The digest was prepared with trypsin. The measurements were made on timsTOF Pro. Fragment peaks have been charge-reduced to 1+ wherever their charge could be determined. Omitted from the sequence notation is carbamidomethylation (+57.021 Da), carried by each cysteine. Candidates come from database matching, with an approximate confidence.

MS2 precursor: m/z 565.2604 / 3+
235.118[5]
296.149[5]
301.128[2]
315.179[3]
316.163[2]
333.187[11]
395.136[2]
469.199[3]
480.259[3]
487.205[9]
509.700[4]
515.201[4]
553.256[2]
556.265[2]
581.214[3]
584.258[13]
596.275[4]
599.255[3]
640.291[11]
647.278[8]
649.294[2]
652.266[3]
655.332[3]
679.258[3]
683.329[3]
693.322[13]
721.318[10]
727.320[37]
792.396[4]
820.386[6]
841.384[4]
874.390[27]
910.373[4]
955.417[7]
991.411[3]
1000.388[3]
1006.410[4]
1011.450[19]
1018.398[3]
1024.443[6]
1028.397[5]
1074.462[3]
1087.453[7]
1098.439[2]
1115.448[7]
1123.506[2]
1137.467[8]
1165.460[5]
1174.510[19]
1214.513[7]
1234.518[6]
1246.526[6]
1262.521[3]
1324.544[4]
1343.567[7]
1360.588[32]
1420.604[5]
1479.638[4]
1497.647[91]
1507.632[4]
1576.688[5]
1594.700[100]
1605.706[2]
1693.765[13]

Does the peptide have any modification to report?
No, none.

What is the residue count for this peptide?
It has 12 residues.

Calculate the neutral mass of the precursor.
M = (m/z − 1.00728) × 3 = 1692.759 Da.

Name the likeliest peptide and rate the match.
VPHWYHFSCFWK (high, 99%)

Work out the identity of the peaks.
{"y2": 333.187, "y3": 480.259, "y4": 640.291, "y5": 727.320, "y6": 874.390, "y7": 1011.450, "y8": 1174.510, "y9": 1360.588, "y10": 1497.647, "y11": 1594.700, "b5": 683.329, "b6": 820.386, "b9": 1214.513, "y2-H2O": 315.179, "y2-NH3": 316.163, "y10-H2O": 1479.638, "y11-H2O": 1576.688, "b10-H2O": 1343.567, "a5": 655.332, "a6": 792.396, "parent": 1693.765, "PH internal": 235.118, "YH internal": 301.128, "FSC internal": 395.136, "HWY internal": 487.205, "SCFW internal": 581.214, "PHWY internal": 584.258, "PHWYH internal": 721.318}

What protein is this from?
Poly [ADP-ribose] polymerase 1 (Parp1, P11103), residues 48 to 59.

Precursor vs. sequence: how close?
The computed m/z is 565.2626; the error is therefore -3.9 ppm.

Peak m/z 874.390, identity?
m/z: 874.390 | Ion: y6 | Description: the last 6 residues (FSCFWK), charge 1+